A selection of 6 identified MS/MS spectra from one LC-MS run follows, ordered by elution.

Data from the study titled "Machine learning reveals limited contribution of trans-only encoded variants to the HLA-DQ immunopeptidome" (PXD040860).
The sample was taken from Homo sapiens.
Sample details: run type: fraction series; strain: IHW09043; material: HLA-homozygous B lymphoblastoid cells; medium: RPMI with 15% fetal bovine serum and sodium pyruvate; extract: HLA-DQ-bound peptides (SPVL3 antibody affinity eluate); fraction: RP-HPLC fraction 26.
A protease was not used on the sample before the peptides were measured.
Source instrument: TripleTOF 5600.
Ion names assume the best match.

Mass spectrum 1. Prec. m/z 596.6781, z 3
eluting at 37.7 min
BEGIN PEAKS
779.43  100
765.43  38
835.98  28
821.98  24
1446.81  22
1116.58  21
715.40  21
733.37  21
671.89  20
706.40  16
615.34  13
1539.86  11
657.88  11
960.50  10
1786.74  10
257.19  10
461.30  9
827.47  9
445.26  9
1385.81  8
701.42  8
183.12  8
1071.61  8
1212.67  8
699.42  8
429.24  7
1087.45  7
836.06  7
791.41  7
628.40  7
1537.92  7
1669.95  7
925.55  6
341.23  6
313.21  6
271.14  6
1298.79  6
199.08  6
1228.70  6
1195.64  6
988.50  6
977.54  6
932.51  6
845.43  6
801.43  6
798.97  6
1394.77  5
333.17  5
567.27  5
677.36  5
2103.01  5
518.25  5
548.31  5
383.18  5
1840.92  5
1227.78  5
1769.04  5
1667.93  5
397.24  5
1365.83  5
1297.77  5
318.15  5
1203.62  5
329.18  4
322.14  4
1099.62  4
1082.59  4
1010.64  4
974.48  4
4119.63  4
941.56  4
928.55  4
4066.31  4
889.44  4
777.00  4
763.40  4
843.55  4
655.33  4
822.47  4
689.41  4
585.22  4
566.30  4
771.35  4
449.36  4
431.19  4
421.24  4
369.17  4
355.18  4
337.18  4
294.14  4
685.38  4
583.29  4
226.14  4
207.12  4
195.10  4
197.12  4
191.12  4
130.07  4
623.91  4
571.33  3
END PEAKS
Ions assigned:
b6: 733.37
b8 +LN: 960.50
b9 +R: 1116.58
b10^2 +L: 615.34
b11^2 +I: 671.89
b12^2 +S: 715.40
b13^2 +Q: 779.43
b14^2 +I: 835.98
y4-NH3: 429.24
y8-NH3: 925.55
b10-NH3: 1212.67
b12-H2O^2: 706.40
b13-H2O: 1539.86
b14-NH3^2: 827.47
a8: 932.51
int(TNL): 329.18
ID: RPTYTNLNRLISQIV, probability 0.99

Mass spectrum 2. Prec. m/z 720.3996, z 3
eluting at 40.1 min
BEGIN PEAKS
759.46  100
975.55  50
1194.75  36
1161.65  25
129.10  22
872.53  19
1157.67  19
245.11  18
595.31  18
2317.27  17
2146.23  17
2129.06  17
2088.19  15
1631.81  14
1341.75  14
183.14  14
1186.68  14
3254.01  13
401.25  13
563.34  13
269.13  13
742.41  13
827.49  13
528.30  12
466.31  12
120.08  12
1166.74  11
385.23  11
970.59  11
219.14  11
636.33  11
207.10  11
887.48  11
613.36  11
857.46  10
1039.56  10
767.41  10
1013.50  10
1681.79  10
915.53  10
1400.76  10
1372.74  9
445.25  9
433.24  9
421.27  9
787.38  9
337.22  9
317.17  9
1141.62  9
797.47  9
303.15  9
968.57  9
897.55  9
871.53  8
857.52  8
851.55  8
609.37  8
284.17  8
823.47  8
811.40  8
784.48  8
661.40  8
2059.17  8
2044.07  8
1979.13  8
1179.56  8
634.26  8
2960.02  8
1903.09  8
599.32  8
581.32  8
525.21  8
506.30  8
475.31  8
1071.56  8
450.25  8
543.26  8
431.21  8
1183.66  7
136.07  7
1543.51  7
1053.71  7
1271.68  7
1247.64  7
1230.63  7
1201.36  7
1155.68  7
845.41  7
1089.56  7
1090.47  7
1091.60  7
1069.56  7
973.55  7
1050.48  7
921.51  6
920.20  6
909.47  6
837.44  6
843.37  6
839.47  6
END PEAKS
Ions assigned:
y3 +RQF: 450.25
y4 +L: 563.34
y6 +PV: 759.46
y7 +L: 872.53
y8 +C: 975.55
y9 +W: 1161.65
y9^2: 581.32
b12: 1400.76
immonium F: 120.08
ID: VDLGRKETVWCLPVLRQF, probability 0.90
Protein: HLA class II histocompatibility antigen, DQ alpha 1 chain (HLA-DQA1, P01909)

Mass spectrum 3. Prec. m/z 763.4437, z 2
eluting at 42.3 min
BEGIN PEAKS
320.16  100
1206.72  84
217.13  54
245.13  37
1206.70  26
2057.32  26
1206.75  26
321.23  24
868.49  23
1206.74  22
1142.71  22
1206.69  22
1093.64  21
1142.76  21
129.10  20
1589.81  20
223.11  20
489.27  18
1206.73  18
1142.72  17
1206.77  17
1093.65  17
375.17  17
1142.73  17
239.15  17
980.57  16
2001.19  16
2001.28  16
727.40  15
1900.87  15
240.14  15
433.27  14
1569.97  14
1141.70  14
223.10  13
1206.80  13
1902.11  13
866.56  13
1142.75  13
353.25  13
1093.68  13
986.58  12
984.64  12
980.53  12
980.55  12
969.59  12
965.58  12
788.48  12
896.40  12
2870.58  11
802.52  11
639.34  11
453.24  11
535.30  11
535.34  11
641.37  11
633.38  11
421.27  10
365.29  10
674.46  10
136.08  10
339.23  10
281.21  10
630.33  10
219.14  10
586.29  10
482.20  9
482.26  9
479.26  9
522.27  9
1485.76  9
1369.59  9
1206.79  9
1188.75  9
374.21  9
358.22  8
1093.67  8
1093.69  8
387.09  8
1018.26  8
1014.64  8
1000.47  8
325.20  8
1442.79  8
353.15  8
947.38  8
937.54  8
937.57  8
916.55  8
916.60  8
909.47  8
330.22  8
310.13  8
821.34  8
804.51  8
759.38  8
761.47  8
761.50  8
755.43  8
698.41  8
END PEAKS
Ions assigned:
y2 +FG: 223.11
y3 +P: 320.16
b3 +KPL: 339.23
b10: 980.55
b11 +I: 1093.64
b12 +L: 1206.72
b3-H2O: 321.23
b8-CH4SO: 802.52
b10-CH4SO: 916.55
b12-CH4SO: 1142.72
ID: KPLPGIIM(+15.99)GGILPFG, probability 0.85; KPLP(+15.99)GIIMGGILPFG, probability 0.05
The site of the modification is ambiguous.
Protein: Transmembrane 9 superfamily member 2 (TM9SF2, Q99805)

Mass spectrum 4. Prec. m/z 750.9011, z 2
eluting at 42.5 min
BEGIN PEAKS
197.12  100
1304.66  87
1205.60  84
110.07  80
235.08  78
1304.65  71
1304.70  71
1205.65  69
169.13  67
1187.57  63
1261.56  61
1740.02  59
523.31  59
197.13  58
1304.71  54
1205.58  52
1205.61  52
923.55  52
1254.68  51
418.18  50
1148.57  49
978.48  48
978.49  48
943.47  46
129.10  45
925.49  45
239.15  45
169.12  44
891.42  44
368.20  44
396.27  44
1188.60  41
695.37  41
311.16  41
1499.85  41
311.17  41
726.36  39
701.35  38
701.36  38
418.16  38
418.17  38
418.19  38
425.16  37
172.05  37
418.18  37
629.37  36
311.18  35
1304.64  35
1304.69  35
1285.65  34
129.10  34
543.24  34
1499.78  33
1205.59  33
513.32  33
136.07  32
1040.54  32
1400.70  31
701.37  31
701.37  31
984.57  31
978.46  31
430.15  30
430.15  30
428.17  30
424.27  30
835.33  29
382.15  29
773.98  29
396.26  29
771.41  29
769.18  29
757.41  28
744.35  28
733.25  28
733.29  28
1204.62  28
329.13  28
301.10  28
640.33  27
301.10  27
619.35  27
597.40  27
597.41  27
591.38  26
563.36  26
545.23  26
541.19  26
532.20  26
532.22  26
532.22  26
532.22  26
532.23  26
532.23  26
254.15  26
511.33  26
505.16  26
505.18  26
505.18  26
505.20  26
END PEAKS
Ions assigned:
y3 +HDF: 418.17
y4 +N: 532.22
y8: 978.46
y10 +GL: 1148.57
y11 +G: 1205.60
y12 +V: 1304.66
y13^2 +P: 701.36
b2 +VP: 197.13
b8: 757.41
y6-H2O: 726.36
y11-H2O: 1187.57
a2: 169.13
immonium H: 110.07
ID: VPVGGLSFLVNHDF, probability 0.99
Protein: ER lumen protein-retaining receptor 2 (KDELR2, P33947)

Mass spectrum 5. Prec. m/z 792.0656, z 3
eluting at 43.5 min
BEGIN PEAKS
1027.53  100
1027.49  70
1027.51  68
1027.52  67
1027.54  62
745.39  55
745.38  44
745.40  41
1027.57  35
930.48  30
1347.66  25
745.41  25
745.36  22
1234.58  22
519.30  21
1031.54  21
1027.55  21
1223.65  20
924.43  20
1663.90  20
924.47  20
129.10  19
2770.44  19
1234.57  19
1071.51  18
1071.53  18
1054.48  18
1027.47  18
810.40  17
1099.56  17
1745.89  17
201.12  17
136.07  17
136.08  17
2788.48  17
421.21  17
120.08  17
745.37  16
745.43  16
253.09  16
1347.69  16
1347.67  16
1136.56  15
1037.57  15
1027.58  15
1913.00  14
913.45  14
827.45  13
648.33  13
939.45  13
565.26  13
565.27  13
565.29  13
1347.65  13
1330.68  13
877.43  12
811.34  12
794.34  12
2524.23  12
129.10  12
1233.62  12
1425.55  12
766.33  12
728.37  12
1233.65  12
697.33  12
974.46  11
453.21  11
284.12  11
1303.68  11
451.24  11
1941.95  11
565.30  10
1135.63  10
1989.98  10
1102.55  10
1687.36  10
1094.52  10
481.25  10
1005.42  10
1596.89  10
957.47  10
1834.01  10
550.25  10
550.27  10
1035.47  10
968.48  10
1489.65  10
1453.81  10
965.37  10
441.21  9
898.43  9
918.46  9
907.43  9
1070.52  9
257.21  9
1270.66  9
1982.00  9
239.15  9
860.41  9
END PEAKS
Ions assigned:
y6: 648.33
y7 +P: 745.39
y9 +GQ: 930.48
y10 +P: 1027.52
y12 +YL: 1303.68
b8: 924.43
b9 +F: 1071.51
b10 +Y: 1234.57
b11 +L: 1347.66
y7-NH3: 728.37
y9-NH3: 913.45
b7-NH3: 794.34
b8-NH3: 907.43
b9-NH3: 1054.48
immonium F: 120.08
immonium Y: 136.07
ID: NPPPEEFLFYLPGQPEGIRSS, probability 0.90
Protein: CD166 antigen (ALCAM, Q13740)

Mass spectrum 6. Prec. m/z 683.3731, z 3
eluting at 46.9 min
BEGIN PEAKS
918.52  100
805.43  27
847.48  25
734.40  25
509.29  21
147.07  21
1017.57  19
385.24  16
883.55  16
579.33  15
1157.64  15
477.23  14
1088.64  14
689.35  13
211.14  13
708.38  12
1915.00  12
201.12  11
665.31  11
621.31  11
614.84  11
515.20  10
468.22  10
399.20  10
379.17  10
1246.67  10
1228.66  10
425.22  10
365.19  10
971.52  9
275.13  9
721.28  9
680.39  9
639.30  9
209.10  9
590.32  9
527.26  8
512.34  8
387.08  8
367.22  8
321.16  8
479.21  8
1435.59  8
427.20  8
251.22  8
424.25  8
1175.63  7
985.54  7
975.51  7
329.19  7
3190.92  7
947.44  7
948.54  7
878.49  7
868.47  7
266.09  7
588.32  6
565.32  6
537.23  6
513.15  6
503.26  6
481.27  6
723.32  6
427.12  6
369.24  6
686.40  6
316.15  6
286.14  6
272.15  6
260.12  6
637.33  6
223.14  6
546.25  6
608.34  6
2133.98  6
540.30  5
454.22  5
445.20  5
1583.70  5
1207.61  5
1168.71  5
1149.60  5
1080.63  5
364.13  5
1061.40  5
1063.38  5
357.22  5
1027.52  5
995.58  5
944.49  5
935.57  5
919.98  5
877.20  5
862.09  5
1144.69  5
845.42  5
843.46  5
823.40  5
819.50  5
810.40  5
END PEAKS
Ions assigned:
y1 +Q: 147.07
y2 +Q: 275.13
y6: 689.35
b2 +IP: 211.14
b6: 590.32
b11: 1017.57
b13 +AS: 1175.63
b14 +A: 1246.67
b13-H2O: 1157.64
b14-H2O: 1228.66
int(DIS): 316.15
ID: IPPPGQSGLAVASALVDISQQ, probability 0.90
Protein: Attractin (ATRN, O75882)